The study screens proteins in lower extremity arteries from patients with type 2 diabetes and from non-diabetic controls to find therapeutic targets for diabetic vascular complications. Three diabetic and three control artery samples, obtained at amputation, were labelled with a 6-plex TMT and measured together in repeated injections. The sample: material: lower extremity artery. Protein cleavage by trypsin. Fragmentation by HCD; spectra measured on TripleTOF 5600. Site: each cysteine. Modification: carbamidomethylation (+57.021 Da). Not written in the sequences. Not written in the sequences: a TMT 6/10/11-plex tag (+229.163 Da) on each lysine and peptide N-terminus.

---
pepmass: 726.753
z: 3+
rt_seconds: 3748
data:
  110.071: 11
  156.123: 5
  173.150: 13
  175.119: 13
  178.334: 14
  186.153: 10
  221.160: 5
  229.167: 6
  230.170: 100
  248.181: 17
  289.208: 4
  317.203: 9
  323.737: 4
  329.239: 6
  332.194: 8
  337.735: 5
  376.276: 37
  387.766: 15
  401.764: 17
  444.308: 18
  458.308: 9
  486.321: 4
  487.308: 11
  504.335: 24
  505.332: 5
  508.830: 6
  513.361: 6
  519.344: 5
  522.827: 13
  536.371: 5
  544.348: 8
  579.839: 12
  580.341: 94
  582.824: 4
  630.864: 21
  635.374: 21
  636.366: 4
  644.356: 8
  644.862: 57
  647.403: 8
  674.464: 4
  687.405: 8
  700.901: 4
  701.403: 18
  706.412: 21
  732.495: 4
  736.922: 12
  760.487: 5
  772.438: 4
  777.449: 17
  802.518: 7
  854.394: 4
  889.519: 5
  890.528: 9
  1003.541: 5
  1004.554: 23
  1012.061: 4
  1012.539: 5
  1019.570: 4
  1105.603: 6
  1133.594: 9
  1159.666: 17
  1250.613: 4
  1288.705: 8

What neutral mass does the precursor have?
Taking the proton mass 1.00728 off the m/z and then multiplying by 3 gives 2177.237 Da.

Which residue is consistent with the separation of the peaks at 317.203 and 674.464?
The spacing of 357.261 matches lysine (K) with a TMT 6/10/11-plex tag, whose residue mass is 357.258.

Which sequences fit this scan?
SKQLEDELAAMQK (high, 99%)

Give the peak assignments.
{"whole tag": 230.17, "a1": 289.21, "b1": 317.20, "b2²⁺": 337.74, "y1": 376.28, "b3²⁺": 401.76, "b4²⁺": 458.31, "y2-H2O": 486.32, "y2-NH3": 487.31, "y2": 504.34, "b5²⁺": 522.83, "b6²⁺": 580.34, "y3": 635.37, "b7²⁺": 644.86, "b2": 674.46, "b8²⁺": 701.40, "y4": 706.41, "b9²⁺": 736.92, "b10²⁺": 772.44, "y5": 777.45, "b3": 802.52, "y6": 890.53, "y7": 1019.57, "b6": 1159.67, "b7": 1288.71}

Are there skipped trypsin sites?
1; cleavage was missed after K2.

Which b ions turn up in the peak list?
b1, b2, b3, b4, b5, b6, b7, b8, b9 and b10.

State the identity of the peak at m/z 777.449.
It is y5 at m/z 777.449: the last 5 residues (AAMQK), charge 1+.

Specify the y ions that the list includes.
y1, y2, y3, y4, y5, y6 and y7.